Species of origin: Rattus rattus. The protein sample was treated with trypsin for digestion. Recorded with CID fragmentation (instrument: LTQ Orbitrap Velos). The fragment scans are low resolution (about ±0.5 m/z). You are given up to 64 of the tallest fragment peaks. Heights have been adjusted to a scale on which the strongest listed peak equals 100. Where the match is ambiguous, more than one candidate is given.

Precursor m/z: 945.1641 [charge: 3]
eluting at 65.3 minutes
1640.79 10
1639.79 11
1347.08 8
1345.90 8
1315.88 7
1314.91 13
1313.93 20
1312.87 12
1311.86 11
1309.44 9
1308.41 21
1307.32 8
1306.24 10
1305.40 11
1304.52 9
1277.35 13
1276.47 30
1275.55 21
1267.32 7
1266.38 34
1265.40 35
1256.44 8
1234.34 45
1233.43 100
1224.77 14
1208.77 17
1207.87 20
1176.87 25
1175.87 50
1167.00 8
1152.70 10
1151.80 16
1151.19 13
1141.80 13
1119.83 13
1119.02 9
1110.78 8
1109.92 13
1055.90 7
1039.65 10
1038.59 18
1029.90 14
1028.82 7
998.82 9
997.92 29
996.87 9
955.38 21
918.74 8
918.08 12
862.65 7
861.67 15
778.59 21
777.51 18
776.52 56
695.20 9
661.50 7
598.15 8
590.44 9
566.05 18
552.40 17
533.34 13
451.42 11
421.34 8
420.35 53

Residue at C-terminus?
The residue is lysine (K).

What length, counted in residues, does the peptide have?
A total of 19 residues.

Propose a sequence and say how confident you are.
[iTRAQ8plex]-DLGADYVLTEEELRM[Oxidation]PETK[iTRAQ8plex]
How sure: 0.99
Lower-ranked matches: none found

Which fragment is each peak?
{"451.42": "y1 +K[iTRAQ8plex]", "552.40": "y2 +T", "778.59": "y4 +PE", "598.15": "y7++ +LRM[Oxidation]", "1029.90": "y14++", "1151.19": "y17++ +GAD", "1207.87": "y18++ +L", "420.35": "b1 +[iTRAQ8plex]-D", "533.34": "b2 +L", "590.44": "b3 +G", "661.50": "b4 +A", "776.52": "b5 +D", "1038.59": "b7 +YV", "1151.80": "b8 +L", "1639.79": "b12", "955.38": "b14++ +LR", "1028.82": "b15++ +M[Oxidation]", "1141.80": "b17++ +PE", "421.34": "b1 M+1", "777.51": "b5 M+1", "1039.65": "b7 M+1", "1152.70": "b8 M+1", "1640.79": "b12 M+1"}

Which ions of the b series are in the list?
b1, b2, b3, b4, b5, b7, b8, b12, b14, b15 and b17.

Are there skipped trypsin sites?
Missed after R14; count 1.

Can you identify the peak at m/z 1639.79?
At m/z 1639.79: b12, corresponding to the first 12 residues (DLGADYVLTEEE), charge 1+.

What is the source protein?
Enoyl-[acyl-carrier-protein] reductase, mitochondrial (Mecr, Q9Z311, Rattus norvegicus), residues 230 to 248.